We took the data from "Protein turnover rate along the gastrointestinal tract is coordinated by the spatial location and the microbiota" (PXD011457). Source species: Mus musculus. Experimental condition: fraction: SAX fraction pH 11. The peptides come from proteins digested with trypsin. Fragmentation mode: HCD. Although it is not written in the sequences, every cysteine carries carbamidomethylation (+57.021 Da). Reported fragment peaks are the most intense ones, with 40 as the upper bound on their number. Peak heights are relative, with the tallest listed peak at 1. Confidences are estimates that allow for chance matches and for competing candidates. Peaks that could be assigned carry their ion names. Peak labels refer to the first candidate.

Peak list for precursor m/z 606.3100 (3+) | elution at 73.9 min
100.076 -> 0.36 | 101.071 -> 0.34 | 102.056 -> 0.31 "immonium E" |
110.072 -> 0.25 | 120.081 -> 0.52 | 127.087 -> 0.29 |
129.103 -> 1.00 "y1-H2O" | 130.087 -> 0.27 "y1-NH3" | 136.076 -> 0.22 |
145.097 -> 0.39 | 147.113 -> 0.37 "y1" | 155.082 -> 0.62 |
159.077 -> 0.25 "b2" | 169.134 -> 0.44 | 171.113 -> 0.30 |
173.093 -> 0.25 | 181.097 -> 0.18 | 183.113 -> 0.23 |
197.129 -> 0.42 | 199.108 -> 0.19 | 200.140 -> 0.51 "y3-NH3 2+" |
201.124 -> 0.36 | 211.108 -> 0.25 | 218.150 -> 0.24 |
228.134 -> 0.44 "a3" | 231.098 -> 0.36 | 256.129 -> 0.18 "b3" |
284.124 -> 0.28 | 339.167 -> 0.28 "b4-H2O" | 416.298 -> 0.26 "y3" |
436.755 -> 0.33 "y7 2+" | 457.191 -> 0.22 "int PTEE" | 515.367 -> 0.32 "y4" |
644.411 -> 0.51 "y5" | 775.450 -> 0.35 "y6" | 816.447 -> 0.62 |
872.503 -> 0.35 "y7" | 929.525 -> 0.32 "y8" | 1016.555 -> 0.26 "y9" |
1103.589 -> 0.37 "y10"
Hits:
  TGPTEEVSSGPMEVLRK, probability 0.99
Elemental formula: C76H129N21O28S
Explained intensity: 49%
Backbone bonds with an ion: 11 of 16
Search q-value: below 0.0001
Source protein: Protein FAM83H (Fam83h, Q148V8)
Observed mass: 1815.908 Da
Stretches of unproven order: T1-G2, T4-V7, L15-R16